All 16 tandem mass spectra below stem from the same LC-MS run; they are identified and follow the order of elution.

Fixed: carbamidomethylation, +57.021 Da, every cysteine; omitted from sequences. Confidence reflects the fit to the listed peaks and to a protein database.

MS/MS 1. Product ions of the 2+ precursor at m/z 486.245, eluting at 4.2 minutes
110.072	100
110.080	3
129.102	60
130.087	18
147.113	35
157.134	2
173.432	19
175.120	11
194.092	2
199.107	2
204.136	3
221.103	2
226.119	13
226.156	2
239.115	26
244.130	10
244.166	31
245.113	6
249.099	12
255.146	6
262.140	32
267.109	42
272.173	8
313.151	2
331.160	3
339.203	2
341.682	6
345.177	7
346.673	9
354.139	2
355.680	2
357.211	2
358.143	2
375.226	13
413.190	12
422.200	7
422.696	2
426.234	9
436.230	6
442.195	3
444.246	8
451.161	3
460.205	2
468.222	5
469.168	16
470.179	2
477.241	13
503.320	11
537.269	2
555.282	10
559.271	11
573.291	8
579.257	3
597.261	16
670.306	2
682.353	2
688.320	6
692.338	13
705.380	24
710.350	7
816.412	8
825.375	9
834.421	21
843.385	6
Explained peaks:
147.113: y1 +K
262.140: y2 +D
375.226: y3 +L
503.320: y4 +K
705.380: y6 +SD
834.421: y7 +E
267.109: b2 +HE
354.139: b3 +S
469.168: b4 +D
597.261: b5 +K
710.350: b6 +L
355.680: b6^2+
825.375: b7 +D
413.190: b7^2+
129.102: y1-H2O
130.087: y1-NH3
244.130: y2-H2O
245.113: y2-NH3
357.211: y3-H2O
816.412: y7-H2O
249.099: b2-H2O
451.161: b4-H2O
579.257: b5-H2O
692.338: b6-H2O
346.673: b6-H2O^2+
239.115: a2
682.353: a6
477.241: precursor-H2O^2+
313.151: internal SDK-H2O
331.160: internal SDK
444.246: internal SDKL
460.205: internal ESDK
110.072: imm H
Possible sequences:
* HESDKLDK - 99%

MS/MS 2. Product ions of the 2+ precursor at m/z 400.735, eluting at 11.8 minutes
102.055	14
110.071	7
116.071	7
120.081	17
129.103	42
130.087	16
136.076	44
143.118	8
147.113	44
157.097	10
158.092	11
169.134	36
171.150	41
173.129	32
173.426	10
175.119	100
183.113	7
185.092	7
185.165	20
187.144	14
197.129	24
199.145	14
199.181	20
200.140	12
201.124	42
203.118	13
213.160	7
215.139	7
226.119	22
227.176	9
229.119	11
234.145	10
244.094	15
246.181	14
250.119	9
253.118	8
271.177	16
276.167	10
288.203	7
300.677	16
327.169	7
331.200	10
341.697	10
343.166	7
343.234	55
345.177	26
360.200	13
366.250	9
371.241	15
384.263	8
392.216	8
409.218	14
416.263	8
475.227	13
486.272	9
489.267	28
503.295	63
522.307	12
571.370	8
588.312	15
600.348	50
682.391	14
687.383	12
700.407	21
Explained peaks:
175.119: y1 +R
288.203: y2 +L
416.263: y3 +Q
503.295: y4 +S
600.348: y5 +P
300.677: y5^2+
687.383: y6 +S
201.124: b2 +LS
158.092: y1-NH3
271.177: y2-NH3
486.272: y4-NH3
183.113: b2-H2O
173.129: a2
Possible sequences:
* LSPSQLR - 99%

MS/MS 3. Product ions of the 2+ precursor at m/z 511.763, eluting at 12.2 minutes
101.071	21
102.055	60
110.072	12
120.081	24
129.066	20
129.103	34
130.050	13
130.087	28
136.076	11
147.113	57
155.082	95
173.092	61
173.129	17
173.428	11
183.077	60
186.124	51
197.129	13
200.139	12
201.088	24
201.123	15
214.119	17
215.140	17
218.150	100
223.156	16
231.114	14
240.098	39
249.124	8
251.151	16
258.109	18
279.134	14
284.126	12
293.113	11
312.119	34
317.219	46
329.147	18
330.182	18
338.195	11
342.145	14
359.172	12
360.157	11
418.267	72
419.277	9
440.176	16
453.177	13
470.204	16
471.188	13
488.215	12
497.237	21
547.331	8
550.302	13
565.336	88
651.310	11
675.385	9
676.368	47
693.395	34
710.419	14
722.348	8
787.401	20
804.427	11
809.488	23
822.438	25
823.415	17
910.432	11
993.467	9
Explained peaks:
147.113: y1 +K
218.150: y2 +A
317.219: y3 +V
418.267: y4 +T
565.336: y5 +F
693.395: y6 +Q
822.438: y7 +E
201.088: b2 +EA
129.103: y1-H2O
130.087: y1-NH3
200.139: y2-H2O
201.123: y2-NH3
547.331: y5-H2O
675.385: y6-H2O
676.368: y6-NH3
338.195: y6-H2O^2+
804.427: y7-H2O
183.077: b2-H2O
312.119: b3-H2O
440.176: b4-H2O
102.055: a1
173.092: a2
231.114: internal FT-H2O
240.098: internal EQ-H2O
249.124: internal FT
258.109: internal EQ
329.147: internal AEQ
101.071: imm Q
120.081: imm F
Possible sequences:
* EAEQFTVAK - 99%

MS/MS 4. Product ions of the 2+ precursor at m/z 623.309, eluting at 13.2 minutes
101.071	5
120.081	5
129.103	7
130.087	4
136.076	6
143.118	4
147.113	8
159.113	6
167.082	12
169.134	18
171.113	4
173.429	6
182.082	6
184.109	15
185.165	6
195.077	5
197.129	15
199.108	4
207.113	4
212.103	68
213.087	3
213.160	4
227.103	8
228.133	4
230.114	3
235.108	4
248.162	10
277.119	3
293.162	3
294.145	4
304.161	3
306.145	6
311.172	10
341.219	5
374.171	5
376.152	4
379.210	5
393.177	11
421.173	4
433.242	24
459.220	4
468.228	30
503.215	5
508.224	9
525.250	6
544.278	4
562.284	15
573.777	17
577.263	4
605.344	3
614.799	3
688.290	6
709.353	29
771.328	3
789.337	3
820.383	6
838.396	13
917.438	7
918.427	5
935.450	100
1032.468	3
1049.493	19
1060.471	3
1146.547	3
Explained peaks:
147.113: y1 +K
248.162: y2 +T
433.242: y4 +GQ
562.284: y5 +E
709.353: y6 +F
838.396: y7 +E
935.450: y8 +P
468.228: y8^2+
1049.493: y9 +N
525.250: y9^2+
1146.547: y10 +P
573.777: y10^2+
197.129: b2 +VP
311.172: b3 +N
129.103: y1-H2O
130.087: y1-NH3
544.278: y5-H2O
820.383: y7-H2O
917.438: y8-H2O
918.427: y8-NH3
459.220: y8-H2O^2+
1032.468: y9-NH3
293.162: b3-H2O
294.145: b3-NH3
169.134: a2
614.799: precursor-NH3^2+
184.109: internal PN-CO
199.108: internal PE-CO
212.103: internal PN
227.103: internal PE
230.114: internal QT
277.119: internal EF
374.171: internal PEF
503.215: internal PEFE
688.290: internal PEFEGQ
101.071: imm Q
120.081: imm F
Possible sequences:
* VPNPEFEGQTK - 99%

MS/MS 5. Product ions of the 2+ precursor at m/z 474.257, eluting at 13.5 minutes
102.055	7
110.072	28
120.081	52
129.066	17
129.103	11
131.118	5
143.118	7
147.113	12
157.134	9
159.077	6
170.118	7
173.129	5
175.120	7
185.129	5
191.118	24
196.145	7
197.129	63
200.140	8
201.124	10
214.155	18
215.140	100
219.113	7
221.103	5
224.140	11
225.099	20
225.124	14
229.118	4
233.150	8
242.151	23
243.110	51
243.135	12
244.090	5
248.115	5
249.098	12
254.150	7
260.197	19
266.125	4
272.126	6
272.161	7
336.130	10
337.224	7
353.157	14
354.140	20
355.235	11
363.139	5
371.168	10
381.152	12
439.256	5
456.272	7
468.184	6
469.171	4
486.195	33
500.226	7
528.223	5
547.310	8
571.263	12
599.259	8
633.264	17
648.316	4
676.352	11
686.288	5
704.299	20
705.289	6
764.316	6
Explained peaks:
147.113: y1 +K
260.197: y2 +L
547.310: y5 +ASE
676.352: y6 +E
159.077: b2 +TG
272.161: b3 +L
129.103: y1-H2O
254.150: b3-H2O
102.055: imm E
Possible sequences:
* TGLEASELK - 90%

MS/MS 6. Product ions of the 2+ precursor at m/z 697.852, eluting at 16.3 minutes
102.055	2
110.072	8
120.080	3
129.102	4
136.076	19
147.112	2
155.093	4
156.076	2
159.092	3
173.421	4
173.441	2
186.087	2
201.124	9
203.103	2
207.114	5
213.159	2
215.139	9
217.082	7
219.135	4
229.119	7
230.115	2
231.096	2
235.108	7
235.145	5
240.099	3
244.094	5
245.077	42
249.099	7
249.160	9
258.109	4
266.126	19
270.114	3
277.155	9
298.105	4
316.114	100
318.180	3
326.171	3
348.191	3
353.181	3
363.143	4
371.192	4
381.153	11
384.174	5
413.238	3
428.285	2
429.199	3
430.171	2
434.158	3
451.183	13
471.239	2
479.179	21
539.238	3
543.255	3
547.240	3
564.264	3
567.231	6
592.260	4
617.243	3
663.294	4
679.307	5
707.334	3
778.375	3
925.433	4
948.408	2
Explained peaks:
147.112: y1 +K
318.180: y3 +NG
707.334: y8
778.375: y9 +A
925.433: y10 +F
258.109: b2 +QE
371.192: b3 +L
129.102: y1-H2O
240.099: b2-H2O
353.181: b3-H2O
230.115: a2
102.055: imm E
120.080: imm F
Possible sequences:
* QELVFAGGSSTNGK - 90%

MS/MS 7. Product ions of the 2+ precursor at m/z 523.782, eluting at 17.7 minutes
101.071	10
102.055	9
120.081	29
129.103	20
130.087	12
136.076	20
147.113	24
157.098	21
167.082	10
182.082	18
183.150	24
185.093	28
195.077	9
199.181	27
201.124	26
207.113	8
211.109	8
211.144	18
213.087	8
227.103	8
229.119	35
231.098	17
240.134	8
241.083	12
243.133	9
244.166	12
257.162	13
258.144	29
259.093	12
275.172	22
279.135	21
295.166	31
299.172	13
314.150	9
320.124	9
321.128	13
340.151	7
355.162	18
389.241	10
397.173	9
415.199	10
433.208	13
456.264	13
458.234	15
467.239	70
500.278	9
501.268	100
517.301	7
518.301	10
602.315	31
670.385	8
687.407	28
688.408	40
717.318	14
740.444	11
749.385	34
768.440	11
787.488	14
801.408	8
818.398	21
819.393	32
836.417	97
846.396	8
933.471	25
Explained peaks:
147.113: y1 +K
275.172: y2 +Q
501.268: y4 +PE
602.315: y5 +T
749.385: y6 +F
836.417: y7 +S
933.471: y8 +P
467.239: y8^2+
211.144: b2 +LP
129.103: y1-H2O
130.087: y1-NH3
257.162: y2-H2O
258.144: y2-NH3
819.393: y7-NH3
458.234: y8-H2O^2+
183.150: a2
157.098: internal PS-CO
167.082: internal PS-H2O
185.093: internal PS
227.103: internal PE
355.162: internal PEQ
433.208: internal PSFT
101.071: imm Q
102.055: imm E
120.081: imm F
Possible sequences:
* LPSFTPEQK - 99%

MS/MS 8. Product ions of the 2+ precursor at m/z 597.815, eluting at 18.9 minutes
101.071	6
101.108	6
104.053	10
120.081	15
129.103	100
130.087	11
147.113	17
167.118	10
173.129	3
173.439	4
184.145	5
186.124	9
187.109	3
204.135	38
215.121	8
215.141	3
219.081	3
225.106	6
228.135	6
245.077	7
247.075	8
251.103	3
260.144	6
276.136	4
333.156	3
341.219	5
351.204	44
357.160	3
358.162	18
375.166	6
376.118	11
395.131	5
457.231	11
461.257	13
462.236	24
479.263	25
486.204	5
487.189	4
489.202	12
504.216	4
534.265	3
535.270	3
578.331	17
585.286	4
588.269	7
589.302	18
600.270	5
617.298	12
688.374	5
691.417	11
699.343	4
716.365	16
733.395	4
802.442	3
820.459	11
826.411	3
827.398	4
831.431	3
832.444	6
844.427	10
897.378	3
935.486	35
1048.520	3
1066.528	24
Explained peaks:
147.113: y1 +K
204.135: y2 +G
351.204: y3 +F
479.263: y4 +Q
578.331: y5 +V
691.417: y6 +L
820.459: y7 +E
935.486: y8 +D
1066.528: y9 +M
260.144: b2 +KM
504.216: b4 +DE
617.298: b5 +L
716.365: b6 +V
844.427: b7 +Q
1048.520: b9 +FG
129.103: y1-H2O
130.087: y1-NH3
186.124: y2-H2O
187.109: y2-NH3
462.236: y4-NH3
802.442: y7-H2O
357.160: b3-H2O
486.204: b4-H2O
487.189: b4-NH3
600.270: b5-NH3
699.343: b6-NH3
826.411: b7-H2O
827.398: b7-NH3
101.108: a1
688.374: a6
589.302: precursor-NH3^2+
219.081: internal MD-CO
228.135: internal VQ
245.077: internal DE
247.075: internal MD
276.136: internal QF
333.156: internal QFG
341.219: internal LVQ
358.162: internal DEL
376.118: internal MDE
457.231: internal DELV
489.202: internal MDEL
101.071: imm Q
104.053: imm M
120.081: imm F
Possible sequences:
* KMDELVQFGK - 99%

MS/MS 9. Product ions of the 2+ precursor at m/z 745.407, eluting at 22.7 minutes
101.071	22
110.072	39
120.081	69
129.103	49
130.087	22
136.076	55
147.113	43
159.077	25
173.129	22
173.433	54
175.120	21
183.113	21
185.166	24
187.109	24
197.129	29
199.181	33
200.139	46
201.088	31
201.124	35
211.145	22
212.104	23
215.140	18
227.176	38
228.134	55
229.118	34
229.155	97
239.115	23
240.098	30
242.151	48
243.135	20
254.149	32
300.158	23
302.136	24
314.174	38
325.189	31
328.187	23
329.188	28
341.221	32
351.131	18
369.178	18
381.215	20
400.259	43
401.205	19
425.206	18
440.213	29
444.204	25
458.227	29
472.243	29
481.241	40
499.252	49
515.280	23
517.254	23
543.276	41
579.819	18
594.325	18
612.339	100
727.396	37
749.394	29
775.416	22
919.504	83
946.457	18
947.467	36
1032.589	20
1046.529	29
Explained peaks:
147.113: y1 +K
400.259: y4 +GPV
515.280: y5 +D
612.339: y6 +P
749.394: y7 +H
919.504: y9 +GL
1032.589: y10 +I
159.077: b2 +GT
458.227: b5 +LDA
129.103: y1-H2O
130.087: y1-NH3
229.155: y2-NH3
594.325: y6-H2O
254.149: b3-H2O
369.178: b4-H2O
440.213: b5-H2O
242.151: internal AIG
300.158: internal LDA
401.205: internal TLDA
110.072: imm H
Possible sequences:
* GTLDAIGLHPDGPVK - 99%

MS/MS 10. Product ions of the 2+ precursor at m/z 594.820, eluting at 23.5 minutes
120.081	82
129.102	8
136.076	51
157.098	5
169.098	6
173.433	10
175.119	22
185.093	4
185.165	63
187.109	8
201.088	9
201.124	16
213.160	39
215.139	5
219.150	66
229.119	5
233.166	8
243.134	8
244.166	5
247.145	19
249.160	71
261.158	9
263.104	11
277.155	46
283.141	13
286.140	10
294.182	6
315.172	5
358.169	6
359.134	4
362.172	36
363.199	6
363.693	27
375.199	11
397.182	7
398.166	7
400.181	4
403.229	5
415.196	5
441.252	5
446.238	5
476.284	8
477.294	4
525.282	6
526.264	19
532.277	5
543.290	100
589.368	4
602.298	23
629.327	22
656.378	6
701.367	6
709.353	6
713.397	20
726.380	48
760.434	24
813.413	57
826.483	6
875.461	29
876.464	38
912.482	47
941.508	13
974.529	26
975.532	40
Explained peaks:
175.119: y1 +R
403.229: y3 +ID
532.277: y4 +E
629.327: y5 +P
726.380: y6 +P
363.693: y6^2+
813.413: y7 +S
912.482: y8 +V
277.155: b2 +YL
709.353: y6-NH3
249.160: a2
136.076: imm Y
Possible sequences:
* YLVSPPEIDR - 99%
Probable co-eluting peptide: FVDIGIPANNK, 2+, precursor 594.33. Ions: b2 247.145, y2 261.158, b3 362.172, y3 375.199, y4 446.238, y5 543.290, y6 656.378, y7 713.397, y8 826.483, y9 941.508

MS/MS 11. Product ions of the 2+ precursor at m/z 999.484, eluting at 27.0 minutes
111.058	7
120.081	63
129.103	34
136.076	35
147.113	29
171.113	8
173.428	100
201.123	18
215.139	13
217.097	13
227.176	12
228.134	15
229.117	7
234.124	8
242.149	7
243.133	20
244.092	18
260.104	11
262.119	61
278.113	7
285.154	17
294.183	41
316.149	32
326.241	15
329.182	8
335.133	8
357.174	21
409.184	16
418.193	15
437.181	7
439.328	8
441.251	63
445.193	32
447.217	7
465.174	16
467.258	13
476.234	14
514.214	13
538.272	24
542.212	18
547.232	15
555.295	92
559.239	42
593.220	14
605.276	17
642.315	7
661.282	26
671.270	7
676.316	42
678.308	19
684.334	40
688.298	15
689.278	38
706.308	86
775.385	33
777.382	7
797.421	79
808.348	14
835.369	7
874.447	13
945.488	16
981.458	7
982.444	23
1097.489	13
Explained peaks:
147.113: y1 +K
476.234: y4 +EEA
605.276: y5 +E
676.316: y6 +A
775.385: y7 +V
874.447: y8 +V
945.488: y9 +A
262.119: b2 +FN
129.103: y1-H2O
201.123: y2-NH3
329.182: y3-H2O
465.174: b4-NH3
234.124: a2
285.154: internal GLN
335.133: internal NYG
120.081: imm F
136.076: imm Y
Possible sequences:
* FNYGLNTDQAVVAEEEAK - 90%

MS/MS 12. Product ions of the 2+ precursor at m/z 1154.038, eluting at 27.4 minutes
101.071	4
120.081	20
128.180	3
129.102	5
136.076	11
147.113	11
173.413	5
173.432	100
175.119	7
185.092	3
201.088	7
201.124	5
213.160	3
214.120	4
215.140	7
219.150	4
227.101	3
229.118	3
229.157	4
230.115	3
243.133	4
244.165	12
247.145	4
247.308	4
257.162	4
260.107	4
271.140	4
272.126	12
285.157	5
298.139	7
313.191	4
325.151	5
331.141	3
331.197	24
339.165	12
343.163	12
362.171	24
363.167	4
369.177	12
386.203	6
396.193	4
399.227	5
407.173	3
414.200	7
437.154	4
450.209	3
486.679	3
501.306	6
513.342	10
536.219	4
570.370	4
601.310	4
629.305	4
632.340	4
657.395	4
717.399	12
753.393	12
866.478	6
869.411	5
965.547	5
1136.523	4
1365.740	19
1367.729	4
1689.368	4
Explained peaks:
147.113: y1 +K
244.165: y2 +P
331.197: y3 +S
501.306: y5 +AV
632.340: y6 +M
201.088: b2 +AE
272.126: b3 +A
343.163: b4 +A
414.200: b5 +A
869.411: b11
129.102: y1-H2O
313.191: y3-H2O
325.151: b4-H2O
396.193: b5-H2O
386.203: a5
214.120: internal AAA
271.140: internal GNV
285.157: internal AAAA
362.171: internal VFD
120.081: imm F
Possible sequences:
* AEAAAAGGGNVFDEGDTAAMAVSPK - 90%

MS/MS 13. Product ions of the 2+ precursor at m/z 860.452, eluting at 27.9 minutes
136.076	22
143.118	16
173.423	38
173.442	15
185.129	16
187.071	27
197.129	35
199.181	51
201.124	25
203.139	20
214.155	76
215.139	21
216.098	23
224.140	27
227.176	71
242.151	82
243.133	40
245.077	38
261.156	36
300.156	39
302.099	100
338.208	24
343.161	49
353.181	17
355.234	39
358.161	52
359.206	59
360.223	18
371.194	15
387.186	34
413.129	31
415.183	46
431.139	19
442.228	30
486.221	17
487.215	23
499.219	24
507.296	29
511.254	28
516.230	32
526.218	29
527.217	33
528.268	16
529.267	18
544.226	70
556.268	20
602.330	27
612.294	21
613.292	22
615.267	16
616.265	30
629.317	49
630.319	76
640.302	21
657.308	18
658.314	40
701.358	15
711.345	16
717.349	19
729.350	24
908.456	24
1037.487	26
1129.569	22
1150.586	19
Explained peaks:
261.156: y2 +NK
360.223: y3 +V
507.296: y4 +F
908.456: y8
1037.487: y9 +E
1150.586: y10 +I
242.151: b2 +QL
355.234: b3 +I
224.140: b2-H2O
338.208: b3-NH3
214.155: a2
Possible sequences:
* QLISQIEANSEFVNK - 99%

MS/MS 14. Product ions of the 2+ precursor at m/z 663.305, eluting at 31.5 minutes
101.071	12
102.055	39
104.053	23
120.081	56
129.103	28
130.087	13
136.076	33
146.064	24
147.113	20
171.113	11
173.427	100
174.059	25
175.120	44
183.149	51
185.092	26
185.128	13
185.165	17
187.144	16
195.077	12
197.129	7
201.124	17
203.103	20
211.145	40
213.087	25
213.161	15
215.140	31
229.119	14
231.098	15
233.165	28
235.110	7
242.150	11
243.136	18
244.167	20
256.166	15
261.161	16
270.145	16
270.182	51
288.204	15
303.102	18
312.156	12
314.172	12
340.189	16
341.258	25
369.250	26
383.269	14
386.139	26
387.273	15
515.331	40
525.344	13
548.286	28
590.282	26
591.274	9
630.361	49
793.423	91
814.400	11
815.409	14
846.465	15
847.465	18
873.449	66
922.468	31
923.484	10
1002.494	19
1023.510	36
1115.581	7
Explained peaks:
175.120: y1 +R
288.204: y2 +L
387.273: y3 +V
515.331: y4 +Q
630.361: y5 +D
793.423: y6 +Y
922.468: y7 +E
1023.510: y8 +T
174.059: b1 +[Acetyl]-M
303.102: b2 +E
386.139: b3-H2O
146.064: a1
101.071: imm Q
102.055: imm E
104.053: imm M
136.076: imm Y
Possible sequences:
* [Acetyl]-METEYDQVLR - 90%

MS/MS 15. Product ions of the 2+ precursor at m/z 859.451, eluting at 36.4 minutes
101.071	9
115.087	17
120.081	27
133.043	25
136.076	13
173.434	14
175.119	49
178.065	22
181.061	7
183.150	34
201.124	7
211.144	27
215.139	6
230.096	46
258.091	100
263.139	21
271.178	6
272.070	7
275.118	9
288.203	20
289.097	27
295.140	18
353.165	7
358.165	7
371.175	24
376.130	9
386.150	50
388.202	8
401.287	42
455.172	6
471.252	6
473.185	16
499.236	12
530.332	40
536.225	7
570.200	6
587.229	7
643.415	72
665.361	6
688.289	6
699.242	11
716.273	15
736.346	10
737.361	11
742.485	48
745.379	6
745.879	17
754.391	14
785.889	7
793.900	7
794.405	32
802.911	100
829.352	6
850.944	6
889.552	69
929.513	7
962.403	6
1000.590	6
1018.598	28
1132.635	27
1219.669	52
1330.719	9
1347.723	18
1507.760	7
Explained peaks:
175.119: y1 +R
288.203: y2 +L
401.287: y3 +L
530.332: y4 +E
643.415: y5 +L
742.485: y6 +V
889.552: y7 +F
1018.598: y8 +E
1132.635: y9 +N
1219.669: y10 +S
1347.723: y11 +Q
1507.760: y12 +C
754.391: y12^2+
802.911: y13^2+ +P
211.144: b2 +IP
371.175: b3 +C
499.236: b4 +Q
829.352: b7 +SNE
271.178: y2-NH3
1000.590: y8-H2O
665.361: y11-H2O^2+
745.379: y12-H2O^2+
793.900: y13-H2O^2+
353.165: b3-H2O
183.150: a2
850.944: precursor-NH3^2+
230.096: internal PC-CO
258.091: internal PC
289.097: internal CQ
376.130: internal CQS
386.150: internal PCQ
473.185: internal PCQS
587.229: internal PCQSN
716.273: internal PCQSNE
101.071: imm Q
120.081: imm F
133.043: imm C(cam)
Possible sequences:
* IPCQSNEFVLELLR - 99%

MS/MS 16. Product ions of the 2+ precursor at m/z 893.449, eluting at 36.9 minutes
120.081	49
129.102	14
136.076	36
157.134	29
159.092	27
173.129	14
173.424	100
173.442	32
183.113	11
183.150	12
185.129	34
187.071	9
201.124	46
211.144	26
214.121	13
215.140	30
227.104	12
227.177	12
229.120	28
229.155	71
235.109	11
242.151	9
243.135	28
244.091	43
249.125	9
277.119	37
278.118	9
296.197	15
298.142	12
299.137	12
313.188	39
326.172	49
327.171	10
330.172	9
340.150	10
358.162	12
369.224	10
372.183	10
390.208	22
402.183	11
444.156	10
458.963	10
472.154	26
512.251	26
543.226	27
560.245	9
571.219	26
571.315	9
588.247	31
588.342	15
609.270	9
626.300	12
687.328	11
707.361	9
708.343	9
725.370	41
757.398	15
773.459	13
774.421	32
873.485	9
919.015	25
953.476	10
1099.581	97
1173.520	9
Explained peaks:
588.342: y5
774.421: y6 +W
873.485: y7 +V
1099.581: y9 +PE
187.071: b2 +AD
244.091: b3 +G
588.247: b6 +MNV
129.102: y1-H2O
571.315: y5-NH3
757.398: y6-NH3
472.154: b5-NH3
571.219: b6-NH3
296.197: internal VVP
313.188: internal NVV
326.172: internal VPE
402.183: internal GMNV
512.251: internal PEVW
159.092: imm W
Possible sequences:
* ADGMNVVPEVWNVLDK - 90%

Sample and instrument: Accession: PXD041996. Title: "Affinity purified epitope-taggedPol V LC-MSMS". Biological source: Arabidopsis thaliana. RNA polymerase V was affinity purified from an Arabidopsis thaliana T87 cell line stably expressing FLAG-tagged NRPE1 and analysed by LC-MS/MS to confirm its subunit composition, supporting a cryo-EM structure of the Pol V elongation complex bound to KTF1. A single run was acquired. Anti-FLAG affinity purification of Pol V from T87 cells, anion exchange, filter-aided urea/IAA processing, trypsin digestion; C18 nanoLC 60 min gradient, Q Exactive data-dependent top 10 HCD. The enzyme used for digestion was trypsin. MS/MS on Q Exactive, fragmentation by HCD.